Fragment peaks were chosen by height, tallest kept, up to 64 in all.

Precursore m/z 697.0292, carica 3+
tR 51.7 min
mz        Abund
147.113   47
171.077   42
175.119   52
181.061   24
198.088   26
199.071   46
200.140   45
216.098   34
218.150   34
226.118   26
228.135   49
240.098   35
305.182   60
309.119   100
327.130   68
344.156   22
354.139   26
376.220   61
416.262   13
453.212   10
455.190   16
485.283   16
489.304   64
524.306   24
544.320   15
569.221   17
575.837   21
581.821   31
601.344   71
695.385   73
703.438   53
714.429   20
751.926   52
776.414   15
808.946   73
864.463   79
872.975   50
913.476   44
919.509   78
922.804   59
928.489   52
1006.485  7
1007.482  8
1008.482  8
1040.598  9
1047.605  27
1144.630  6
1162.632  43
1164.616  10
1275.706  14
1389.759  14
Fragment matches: y(1)+ (147.113), internal SQ-H2O (198.088), b(2)-H2O+ (199.071), y(2)-H2O+ (200.140), internal SQ (216.098), y(2)+ (218.150), internal NL (228.135), y(3)+ (305.182), b(3)-H2O+ (327.130), internal SQQ (344.156), y(4)+ (376.220), b(4)-H2O+ (455.190), y(5)+ (489.304), y(10)++ (524.306), y(11)++ (581.821), y(13)++ (695.385), y(7)+ (703.438), y(14)++ (751.926), y(15)++ (808.946), y(16)-NH3++ (864.463), y(16)++ (872.975), y(9)+ (919.509), y(17)-NH3++ (928.489), y(10)+ (1047.605), y(11)-H2O+ (1144.630), y(11)+ (1162.632), y(12)+ (1275.706), y(13)+ (1389.759)
First choice: ESQQNLNIDKDTTLLASAK (prob. 99%)
Elemental formula: C87H149N25O34
Precursor error: -2.0 ppm
Share of listed intensity explained: 66%
Cleavages seen: 14 of 18
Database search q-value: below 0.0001
Protein: Hyaluronan mediated motility receptor (Hmmr, Q00547)
Location: 49-67
Species: Mus musculus
Neutral mass: 2088.066 Da

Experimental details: The sample was taken from Mus musculus. Experimental condition: material: nuclear extract; extract: GFP-trap immunoprecipitate. Proteolysis: trypsin. The spectra come from Q Exactive HF-X, and fragmentation was by HCD.